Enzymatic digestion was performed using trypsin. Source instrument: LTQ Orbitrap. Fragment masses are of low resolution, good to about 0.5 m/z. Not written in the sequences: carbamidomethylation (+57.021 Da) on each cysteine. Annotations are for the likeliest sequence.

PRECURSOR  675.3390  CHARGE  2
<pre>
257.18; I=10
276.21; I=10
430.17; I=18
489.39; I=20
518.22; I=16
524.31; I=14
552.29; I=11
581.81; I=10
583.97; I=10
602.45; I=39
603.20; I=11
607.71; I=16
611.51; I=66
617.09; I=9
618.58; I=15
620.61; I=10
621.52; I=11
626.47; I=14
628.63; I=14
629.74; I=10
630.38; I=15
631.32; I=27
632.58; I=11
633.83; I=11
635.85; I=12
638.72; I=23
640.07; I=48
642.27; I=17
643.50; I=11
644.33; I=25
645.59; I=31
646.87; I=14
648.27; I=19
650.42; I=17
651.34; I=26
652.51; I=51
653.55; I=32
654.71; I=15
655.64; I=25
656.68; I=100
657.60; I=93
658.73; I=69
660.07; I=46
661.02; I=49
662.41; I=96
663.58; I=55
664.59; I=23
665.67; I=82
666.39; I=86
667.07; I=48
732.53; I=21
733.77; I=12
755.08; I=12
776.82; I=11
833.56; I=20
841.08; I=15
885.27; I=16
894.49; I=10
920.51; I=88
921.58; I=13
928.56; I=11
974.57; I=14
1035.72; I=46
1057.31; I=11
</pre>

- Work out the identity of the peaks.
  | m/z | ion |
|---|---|
| 489.39 | y4 |
| 618.58 | y5 |
| 833.56 | y7 |
| 920.51 | y8 |
| 1035.72 | y9 |
| 611.51 | y10^2+ |
| 640.07 | y11^2+ |
| 430.17 | b4 |
| 602.45 | b11^2+ or y10-18^2+ |
| 732.53 | y6 or b7 |
| 666.39 | precursor-18^2+ |
| 921.58 | y8 iso1 |

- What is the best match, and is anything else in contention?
  AGWDSTNETIKK, 99%

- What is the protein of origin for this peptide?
  Shuttling pre-60S factor ECM1 (ECM1, P39715), residues 143 to 154.

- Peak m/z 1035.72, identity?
  m/z 1035.72 represents y9, namely the last 9 residues (DSTNETIKK), charge 1+.

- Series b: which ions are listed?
  b4.

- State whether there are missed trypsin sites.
  The missed-cleavage count is 1, with no cut after K11.